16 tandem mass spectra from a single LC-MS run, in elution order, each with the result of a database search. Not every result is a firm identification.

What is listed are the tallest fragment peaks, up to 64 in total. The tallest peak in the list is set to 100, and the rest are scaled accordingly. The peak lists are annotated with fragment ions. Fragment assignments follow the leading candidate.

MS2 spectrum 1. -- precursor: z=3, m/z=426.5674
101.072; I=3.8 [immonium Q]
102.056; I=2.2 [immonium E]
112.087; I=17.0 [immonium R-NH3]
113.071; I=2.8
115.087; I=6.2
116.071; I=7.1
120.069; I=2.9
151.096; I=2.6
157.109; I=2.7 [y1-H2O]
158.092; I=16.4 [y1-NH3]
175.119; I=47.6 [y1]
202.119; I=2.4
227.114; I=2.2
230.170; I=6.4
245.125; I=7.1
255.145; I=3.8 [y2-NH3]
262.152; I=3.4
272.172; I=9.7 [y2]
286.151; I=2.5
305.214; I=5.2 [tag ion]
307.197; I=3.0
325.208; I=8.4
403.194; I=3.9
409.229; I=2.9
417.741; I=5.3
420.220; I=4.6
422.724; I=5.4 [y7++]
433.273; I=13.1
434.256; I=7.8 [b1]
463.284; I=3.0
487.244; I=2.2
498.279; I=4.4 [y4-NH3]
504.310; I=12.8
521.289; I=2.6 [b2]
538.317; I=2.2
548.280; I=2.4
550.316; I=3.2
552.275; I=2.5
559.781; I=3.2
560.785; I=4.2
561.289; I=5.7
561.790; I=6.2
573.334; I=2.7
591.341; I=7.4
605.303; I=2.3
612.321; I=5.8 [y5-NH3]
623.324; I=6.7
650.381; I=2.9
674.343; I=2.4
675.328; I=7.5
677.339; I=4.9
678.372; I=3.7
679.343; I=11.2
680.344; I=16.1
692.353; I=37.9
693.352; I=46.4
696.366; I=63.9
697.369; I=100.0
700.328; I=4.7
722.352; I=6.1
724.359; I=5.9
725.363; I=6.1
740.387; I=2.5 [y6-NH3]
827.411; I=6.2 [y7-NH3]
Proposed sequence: (+304.21)-ESQNSRPR
Certainty: moderate, 65%

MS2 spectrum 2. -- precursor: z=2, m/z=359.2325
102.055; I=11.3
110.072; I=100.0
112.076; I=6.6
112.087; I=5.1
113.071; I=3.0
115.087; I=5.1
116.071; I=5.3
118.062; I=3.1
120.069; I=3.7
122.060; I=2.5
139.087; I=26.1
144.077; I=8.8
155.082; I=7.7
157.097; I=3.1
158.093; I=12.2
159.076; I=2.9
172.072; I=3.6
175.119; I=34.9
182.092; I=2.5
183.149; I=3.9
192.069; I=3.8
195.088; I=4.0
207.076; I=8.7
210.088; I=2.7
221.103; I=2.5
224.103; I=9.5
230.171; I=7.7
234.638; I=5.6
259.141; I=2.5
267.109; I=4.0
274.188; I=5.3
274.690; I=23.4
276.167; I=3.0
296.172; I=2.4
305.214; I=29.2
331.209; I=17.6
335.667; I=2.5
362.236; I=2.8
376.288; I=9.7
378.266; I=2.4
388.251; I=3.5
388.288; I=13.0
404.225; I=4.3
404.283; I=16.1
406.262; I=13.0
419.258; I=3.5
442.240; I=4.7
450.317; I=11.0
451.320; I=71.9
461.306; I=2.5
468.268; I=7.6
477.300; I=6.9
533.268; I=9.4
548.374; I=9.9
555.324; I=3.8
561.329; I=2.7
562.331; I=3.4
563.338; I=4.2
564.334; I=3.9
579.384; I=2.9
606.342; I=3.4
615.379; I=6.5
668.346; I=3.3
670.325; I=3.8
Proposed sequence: none found

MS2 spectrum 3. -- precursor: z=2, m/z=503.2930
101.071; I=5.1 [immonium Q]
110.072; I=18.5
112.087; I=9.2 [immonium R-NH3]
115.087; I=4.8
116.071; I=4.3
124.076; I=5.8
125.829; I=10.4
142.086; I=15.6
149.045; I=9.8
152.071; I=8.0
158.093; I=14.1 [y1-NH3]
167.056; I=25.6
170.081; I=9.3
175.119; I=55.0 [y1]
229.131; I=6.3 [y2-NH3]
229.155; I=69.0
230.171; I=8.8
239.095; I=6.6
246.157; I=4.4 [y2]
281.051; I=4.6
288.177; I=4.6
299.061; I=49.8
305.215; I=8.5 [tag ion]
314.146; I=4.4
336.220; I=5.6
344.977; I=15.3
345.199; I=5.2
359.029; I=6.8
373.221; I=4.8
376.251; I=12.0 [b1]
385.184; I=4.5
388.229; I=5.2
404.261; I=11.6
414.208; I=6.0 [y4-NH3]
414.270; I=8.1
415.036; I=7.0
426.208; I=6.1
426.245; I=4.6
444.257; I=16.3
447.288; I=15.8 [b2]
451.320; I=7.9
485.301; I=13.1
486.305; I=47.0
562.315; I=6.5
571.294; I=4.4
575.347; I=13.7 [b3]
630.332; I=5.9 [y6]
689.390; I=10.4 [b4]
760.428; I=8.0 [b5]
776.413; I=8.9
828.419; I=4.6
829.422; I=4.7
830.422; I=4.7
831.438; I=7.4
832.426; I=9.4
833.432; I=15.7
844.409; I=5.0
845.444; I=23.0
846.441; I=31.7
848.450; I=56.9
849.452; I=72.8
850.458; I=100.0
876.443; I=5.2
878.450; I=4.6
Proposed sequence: (+304.21)-AAQNAAR
Certainty: strong, 90%
Mods: a TMTpro tag on the N-terminus; Mass error: +2.6 ppm; Bonds covered: 6 of 6; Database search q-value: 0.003; Stretches of unproven order: none

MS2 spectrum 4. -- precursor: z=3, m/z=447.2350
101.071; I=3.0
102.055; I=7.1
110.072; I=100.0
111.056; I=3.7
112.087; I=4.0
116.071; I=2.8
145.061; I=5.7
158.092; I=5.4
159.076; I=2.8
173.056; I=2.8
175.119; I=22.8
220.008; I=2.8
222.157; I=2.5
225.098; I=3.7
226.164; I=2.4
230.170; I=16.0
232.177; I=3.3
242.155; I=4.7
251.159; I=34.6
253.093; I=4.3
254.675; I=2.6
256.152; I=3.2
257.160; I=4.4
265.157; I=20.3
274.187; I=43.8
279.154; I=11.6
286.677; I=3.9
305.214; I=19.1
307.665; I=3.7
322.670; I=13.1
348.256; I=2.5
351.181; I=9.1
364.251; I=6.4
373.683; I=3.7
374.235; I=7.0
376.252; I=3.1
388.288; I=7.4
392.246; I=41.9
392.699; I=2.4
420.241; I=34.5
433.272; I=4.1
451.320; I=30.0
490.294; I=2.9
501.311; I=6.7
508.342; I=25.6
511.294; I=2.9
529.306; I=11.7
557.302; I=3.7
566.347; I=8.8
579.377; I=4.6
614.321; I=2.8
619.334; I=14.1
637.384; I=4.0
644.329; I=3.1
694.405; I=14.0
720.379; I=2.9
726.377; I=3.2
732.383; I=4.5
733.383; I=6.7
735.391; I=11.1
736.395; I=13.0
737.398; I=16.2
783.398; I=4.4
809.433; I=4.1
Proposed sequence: no peptide assigned

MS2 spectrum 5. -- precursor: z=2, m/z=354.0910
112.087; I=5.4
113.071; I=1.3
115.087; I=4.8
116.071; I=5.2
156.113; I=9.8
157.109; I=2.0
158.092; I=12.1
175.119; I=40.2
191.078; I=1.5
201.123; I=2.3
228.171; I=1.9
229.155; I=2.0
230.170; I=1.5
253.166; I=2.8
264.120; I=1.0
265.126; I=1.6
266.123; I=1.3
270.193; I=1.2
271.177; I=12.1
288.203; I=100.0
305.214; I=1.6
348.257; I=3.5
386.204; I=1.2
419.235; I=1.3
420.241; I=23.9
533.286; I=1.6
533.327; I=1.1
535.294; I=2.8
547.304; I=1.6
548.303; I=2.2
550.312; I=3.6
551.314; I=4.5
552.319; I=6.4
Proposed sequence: no peptide assigned

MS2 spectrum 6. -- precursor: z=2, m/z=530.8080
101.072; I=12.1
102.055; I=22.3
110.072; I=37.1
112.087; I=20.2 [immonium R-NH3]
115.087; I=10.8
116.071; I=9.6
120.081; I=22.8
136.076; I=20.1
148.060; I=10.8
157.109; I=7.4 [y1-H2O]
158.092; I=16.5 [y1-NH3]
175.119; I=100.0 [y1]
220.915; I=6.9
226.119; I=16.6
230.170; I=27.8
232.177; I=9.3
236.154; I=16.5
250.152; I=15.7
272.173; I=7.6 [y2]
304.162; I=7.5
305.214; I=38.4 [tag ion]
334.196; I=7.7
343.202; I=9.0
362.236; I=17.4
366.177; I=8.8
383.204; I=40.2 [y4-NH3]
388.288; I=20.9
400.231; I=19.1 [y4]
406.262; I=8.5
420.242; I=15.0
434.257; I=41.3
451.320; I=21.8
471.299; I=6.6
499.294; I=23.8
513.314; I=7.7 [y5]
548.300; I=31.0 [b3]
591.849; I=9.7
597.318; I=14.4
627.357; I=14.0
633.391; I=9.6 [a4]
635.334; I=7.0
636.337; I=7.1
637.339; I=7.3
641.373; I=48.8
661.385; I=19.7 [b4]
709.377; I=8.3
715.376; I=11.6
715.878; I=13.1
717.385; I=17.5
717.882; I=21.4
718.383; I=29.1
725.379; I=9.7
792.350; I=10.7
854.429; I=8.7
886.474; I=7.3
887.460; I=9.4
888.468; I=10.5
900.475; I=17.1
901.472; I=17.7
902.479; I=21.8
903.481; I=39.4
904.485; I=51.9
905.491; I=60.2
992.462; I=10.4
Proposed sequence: (+304.21)-AGDIAGPR
Certainty: weak, 50%

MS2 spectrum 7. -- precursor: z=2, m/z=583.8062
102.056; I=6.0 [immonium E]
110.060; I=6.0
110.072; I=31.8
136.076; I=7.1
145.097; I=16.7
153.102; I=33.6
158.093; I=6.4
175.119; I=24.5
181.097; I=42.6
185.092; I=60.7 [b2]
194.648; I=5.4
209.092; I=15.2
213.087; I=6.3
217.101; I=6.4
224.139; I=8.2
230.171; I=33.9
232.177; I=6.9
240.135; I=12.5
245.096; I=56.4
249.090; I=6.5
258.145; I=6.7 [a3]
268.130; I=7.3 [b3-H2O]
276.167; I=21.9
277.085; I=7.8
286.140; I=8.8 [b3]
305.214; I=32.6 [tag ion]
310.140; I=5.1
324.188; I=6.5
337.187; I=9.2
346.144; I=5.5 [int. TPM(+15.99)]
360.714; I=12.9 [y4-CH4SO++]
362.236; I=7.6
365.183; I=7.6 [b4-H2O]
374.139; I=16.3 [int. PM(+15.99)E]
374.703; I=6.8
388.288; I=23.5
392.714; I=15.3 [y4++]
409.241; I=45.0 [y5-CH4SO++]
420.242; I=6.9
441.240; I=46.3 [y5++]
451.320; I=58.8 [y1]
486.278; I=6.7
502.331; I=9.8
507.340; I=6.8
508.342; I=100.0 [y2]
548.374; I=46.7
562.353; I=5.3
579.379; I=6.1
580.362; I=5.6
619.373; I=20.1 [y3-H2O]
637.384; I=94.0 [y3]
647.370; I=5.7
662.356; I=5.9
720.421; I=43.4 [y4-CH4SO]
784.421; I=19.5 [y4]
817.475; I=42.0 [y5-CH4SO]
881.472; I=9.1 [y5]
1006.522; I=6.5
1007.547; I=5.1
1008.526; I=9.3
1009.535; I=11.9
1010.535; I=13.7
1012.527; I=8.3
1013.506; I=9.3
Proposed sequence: (+42.01)-AATPM(+15.99)EGK(+304.21)
Certainty: strong, 95%
Mods: acetylation on the N-terminus, oxidation on M5 and a TMTpro tag on K8; Mass error: +0.4 ppm; Bonds covered: 6 of 7; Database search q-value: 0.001; Stretches of unproven order: A1-A2

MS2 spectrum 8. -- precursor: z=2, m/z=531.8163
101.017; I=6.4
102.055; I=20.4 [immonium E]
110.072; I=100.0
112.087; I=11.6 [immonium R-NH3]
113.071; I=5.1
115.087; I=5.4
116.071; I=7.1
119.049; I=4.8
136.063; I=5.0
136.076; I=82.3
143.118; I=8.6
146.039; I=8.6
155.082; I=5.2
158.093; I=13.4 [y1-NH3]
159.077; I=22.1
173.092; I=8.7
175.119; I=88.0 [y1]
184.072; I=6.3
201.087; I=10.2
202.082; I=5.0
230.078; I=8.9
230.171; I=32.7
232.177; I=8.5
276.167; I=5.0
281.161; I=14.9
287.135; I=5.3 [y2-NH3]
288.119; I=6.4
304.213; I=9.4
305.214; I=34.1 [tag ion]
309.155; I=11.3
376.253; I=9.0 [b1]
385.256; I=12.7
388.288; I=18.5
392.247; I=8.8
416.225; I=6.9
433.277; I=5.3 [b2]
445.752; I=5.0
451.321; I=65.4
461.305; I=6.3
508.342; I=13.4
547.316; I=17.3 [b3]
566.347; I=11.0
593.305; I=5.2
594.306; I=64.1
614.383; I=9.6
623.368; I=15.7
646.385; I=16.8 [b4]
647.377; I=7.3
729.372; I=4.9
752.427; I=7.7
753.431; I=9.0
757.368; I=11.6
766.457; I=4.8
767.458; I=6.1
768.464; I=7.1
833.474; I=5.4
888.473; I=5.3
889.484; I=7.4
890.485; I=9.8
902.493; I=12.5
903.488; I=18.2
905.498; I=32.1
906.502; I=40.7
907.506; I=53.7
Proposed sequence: (+304.21)-AGNVIER
Certainty: moderate, 75%

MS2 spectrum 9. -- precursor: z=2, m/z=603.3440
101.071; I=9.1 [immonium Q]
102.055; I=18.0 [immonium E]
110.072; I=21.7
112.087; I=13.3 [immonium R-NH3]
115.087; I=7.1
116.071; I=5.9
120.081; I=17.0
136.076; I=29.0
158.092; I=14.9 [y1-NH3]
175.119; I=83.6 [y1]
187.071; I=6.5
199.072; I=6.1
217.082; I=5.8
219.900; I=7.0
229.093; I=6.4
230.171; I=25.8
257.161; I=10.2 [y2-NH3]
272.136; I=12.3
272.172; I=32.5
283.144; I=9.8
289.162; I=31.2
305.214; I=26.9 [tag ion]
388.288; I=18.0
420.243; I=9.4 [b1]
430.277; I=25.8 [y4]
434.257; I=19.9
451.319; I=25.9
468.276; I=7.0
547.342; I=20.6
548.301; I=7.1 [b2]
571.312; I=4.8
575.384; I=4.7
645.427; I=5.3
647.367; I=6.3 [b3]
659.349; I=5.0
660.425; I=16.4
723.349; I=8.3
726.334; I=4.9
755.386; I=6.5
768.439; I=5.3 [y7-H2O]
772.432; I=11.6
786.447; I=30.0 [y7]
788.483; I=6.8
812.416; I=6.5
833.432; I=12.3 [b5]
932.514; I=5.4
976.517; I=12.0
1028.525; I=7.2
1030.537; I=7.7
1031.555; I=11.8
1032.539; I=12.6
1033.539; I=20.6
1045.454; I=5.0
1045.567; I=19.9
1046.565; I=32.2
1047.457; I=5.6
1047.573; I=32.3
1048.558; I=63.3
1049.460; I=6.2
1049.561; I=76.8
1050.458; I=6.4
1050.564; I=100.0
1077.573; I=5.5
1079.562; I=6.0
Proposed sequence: (+304.21)-DQVEGVVR
Certainty: strong, 90%
Mods: a TMTpro tag on the N-terminus; Mass error: -0.2 ppm; Bonds covered: 6 of 7; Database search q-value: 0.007; Organism: Arabidopsis thaliana; Stretches of unproven order: none

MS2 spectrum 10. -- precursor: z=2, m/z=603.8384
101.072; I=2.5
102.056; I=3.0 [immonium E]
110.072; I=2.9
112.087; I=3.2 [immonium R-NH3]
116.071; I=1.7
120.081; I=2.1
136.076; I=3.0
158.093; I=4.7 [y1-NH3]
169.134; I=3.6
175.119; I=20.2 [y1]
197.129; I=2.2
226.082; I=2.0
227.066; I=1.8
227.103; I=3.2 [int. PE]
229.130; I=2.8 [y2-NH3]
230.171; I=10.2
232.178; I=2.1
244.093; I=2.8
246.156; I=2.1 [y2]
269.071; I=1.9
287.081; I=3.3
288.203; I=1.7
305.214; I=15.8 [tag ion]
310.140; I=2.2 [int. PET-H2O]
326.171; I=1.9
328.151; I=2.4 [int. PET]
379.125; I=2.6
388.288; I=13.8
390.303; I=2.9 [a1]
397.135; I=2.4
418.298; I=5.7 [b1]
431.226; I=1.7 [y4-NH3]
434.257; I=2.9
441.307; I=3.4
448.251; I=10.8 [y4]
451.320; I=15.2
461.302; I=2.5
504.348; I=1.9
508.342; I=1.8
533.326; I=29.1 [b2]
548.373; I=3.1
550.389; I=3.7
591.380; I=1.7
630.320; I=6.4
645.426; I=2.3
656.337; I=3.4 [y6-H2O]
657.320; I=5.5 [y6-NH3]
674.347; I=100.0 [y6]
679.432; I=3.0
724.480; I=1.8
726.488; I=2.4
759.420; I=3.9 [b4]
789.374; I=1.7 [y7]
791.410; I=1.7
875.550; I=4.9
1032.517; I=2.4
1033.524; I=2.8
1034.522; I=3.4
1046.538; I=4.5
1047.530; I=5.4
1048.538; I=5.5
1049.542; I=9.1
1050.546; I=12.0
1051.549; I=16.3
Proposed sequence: (+304.21)-LDPETTAR
Certainty: moderate, 80%

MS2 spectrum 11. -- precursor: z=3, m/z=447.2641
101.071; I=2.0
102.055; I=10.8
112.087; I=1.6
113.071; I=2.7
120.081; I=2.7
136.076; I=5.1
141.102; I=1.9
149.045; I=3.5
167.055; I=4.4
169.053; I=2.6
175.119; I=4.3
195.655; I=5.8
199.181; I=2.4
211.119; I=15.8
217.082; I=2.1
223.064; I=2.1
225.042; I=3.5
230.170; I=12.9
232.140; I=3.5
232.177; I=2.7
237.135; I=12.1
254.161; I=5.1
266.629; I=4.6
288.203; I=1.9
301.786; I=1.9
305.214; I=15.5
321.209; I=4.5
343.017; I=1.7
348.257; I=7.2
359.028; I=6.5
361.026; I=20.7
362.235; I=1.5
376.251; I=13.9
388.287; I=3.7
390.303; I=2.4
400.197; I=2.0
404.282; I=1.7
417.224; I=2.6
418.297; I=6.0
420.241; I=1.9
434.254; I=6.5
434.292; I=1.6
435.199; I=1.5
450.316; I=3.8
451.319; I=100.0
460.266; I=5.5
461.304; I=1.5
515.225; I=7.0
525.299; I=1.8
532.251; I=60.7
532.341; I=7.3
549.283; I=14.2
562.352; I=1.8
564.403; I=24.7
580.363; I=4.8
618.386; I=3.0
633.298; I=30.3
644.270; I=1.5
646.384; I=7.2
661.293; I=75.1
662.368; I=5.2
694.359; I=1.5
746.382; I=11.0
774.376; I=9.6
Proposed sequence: unassigned

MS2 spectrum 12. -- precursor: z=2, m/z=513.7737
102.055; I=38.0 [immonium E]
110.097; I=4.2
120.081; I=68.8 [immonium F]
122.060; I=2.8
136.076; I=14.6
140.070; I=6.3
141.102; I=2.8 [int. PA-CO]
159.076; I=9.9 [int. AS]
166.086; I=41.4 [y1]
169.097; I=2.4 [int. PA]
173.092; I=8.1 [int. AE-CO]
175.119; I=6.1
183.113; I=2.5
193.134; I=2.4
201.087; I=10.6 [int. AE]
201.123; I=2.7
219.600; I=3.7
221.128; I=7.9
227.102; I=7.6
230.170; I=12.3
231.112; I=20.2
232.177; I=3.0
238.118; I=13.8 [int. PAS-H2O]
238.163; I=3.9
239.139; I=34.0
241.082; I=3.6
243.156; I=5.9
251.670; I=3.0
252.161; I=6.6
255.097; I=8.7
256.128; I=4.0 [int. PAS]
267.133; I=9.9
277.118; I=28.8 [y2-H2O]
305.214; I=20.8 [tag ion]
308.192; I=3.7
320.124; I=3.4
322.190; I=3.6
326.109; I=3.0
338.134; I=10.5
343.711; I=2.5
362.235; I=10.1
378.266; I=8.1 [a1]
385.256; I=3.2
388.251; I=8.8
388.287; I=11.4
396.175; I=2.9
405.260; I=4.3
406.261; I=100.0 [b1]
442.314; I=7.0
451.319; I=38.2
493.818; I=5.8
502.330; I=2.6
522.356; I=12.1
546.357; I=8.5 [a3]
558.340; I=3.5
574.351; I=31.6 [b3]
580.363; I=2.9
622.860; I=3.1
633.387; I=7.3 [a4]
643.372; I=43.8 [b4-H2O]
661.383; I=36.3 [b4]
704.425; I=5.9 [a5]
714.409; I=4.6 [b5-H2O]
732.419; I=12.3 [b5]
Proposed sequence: (+304.21)-TPASAEF
Certainty: moderate, 80%

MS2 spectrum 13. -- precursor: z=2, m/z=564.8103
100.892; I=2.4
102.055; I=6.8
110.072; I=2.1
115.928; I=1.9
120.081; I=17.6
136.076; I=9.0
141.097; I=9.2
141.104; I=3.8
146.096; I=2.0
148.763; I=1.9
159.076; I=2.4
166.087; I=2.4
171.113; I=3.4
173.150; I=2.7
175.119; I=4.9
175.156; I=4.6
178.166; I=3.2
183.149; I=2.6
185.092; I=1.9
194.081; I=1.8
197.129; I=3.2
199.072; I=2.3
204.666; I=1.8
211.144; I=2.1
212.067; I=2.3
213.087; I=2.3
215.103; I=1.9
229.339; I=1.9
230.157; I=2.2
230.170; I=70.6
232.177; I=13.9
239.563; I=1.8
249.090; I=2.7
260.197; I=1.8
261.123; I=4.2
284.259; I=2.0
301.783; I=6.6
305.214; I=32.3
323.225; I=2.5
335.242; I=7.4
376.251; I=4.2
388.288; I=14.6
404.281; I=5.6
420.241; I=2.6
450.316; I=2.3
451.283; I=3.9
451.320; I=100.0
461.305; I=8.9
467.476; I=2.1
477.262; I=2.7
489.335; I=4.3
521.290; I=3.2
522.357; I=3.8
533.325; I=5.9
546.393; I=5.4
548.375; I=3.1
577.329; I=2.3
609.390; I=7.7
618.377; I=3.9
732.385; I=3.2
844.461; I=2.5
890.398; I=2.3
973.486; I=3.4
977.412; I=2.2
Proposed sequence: none found

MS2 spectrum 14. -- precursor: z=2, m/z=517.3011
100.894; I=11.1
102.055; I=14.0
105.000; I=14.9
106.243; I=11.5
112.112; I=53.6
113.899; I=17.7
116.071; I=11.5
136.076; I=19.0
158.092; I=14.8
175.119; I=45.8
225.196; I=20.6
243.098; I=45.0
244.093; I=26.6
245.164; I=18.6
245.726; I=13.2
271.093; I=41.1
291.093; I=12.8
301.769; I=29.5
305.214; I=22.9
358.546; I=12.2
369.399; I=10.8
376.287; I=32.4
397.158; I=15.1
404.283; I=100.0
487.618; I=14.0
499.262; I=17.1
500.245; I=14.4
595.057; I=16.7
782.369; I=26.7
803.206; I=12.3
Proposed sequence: unidentified

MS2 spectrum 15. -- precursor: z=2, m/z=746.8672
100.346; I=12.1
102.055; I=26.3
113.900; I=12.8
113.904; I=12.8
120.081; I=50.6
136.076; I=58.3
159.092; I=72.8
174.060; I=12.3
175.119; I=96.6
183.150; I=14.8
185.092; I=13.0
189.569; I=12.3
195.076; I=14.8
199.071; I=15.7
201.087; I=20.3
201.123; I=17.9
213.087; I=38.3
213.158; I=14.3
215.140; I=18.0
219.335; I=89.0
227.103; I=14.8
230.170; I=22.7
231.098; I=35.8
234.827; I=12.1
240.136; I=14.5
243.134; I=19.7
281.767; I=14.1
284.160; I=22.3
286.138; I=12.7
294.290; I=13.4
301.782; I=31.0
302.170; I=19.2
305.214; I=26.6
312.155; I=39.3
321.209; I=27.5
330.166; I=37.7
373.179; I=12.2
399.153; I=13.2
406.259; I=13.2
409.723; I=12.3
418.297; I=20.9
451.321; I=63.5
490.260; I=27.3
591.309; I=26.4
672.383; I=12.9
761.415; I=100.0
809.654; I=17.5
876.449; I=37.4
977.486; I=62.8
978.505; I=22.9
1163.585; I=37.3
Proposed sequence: none found

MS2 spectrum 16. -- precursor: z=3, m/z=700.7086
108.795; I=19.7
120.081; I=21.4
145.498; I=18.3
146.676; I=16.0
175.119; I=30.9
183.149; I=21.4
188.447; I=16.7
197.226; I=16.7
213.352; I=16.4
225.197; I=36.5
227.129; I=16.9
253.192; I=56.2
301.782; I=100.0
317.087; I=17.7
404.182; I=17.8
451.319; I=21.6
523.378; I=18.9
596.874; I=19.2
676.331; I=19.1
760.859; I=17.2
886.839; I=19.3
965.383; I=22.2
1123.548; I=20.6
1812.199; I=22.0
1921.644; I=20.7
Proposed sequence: no reliable match

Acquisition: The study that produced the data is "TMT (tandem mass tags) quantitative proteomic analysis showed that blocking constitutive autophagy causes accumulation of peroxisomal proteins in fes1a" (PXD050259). Sample origin: Arabidopsis thaliana. Experimental condition: material: seedlings; medium: MS solid medium. Proteins were cut into peptides with trypsin. Instrument: Q Exactive HF (fragmentation by HCD).